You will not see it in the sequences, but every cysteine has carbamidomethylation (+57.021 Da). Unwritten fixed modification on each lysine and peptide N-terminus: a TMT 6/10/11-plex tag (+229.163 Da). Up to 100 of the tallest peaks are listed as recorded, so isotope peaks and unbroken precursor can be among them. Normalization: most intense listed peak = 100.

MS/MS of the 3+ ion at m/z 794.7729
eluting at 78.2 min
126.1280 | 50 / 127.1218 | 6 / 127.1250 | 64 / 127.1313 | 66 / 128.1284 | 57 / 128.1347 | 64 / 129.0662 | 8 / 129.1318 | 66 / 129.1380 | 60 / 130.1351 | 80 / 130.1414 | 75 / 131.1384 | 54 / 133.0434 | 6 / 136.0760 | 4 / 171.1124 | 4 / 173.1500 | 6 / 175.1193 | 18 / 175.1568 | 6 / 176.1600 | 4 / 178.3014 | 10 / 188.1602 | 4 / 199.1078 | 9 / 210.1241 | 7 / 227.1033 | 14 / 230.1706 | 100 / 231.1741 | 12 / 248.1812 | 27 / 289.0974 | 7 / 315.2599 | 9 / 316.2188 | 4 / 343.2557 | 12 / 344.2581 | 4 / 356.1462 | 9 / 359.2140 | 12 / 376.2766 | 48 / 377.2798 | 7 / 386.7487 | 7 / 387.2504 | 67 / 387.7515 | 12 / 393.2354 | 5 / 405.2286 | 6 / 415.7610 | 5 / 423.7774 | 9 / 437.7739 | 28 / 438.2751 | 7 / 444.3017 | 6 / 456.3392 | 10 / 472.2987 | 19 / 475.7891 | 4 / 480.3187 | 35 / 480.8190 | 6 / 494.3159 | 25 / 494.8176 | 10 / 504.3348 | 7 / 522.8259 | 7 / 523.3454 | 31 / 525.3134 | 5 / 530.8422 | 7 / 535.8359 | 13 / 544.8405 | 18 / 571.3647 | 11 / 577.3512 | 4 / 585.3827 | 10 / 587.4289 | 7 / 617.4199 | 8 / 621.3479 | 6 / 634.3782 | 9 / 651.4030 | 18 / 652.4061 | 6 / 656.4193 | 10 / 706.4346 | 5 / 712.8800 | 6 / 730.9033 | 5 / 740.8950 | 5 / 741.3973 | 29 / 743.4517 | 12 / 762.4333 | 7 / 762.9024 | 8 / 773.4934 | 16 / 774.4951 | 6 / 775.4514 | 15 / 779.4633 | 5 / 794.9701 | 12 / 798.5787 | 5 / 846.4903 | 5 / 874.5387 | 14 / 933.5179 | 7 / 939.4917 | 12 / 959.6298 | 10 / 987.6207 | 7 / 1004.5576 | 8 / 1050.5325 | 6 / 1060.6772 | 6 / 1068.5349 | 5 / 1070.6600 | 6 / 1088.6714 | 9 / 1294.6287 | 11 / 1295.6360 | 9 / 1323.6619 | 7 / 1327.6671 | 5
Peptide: KADTLTPEECQQFK (99%)
PTMs: only the fixed ones | Elemental formula: C96[13C]12H175N22[15N]3O32S | Mass error: +4.2 ppm | Cleavages seen: 11 of 13 | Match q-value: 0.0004 | Protein's organism: Mus musculus | Observed mass: 2381.297 Da
Peak identities:
m/z 376.28: y1
m/z 523.35: y2
m/z 651.40: y3
m/z 779.46: y4
m/z 939.49: y5
m/z 1068.53: y6
m/z 1294.63: y8
m/z 587.43: b1
m/z 773.49: b3
m/z 387.25: b3++
m/z 874.54: b4
m/z 437.77: b4++
m/z 987.62: b5
m/z 494.32: b5++
m/z 1088.67: b6
m/z 544.84: b6++
m/z 634.38: y3-NH3
m/z 762.43: y4-NH3
m/z 1050.53: y6-H2O
m/z 1070.66: b6-H2O
m/z 535.84: b6-H2O++
m/z 959.63: a5
m/z 1060.68: a6
m/z 356.15: int PEE
m/z 133.04: Imm-C(cam)
m/z 230.17: tag ion
m/z 126.13: reporter ion
m/z 127.12: reporter ion
m/z 127.13: reporter ion
m/z 127.13: reporter ion
m/z 128.13: reporter ion
m/z 128.13: reporter ion
m/z 129.13: reporter ion
m/z 129.14: reporter ion
m/z 130.14: reporter ion
m/z 130.14: reporter ion
m/z 131.14: reporter ion
m/z 231.17: tag ion isotope
m/z 377.28: y1 isotope
m/z 387.75: b3++ isotope
m/z 438.28: b4++ isotope
m/z 494.82: b5++ isotope
m/z 652.41: y3 isotope
m/z 774.50: b3 isotope
m/z 1295.64: y8 isotope

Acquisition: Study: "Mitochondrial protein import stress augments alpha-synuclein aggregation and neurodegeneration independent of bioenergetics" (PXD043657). The sample was taken from Mus musculus. Sample details: material: spinal cord, Triton X-100 insoluble fraction; extract: 0.5% Triton X-100 insoluble fraction. Digestion was done with trypsin. Note that the instrument was Orbitrap Fusion Lumos.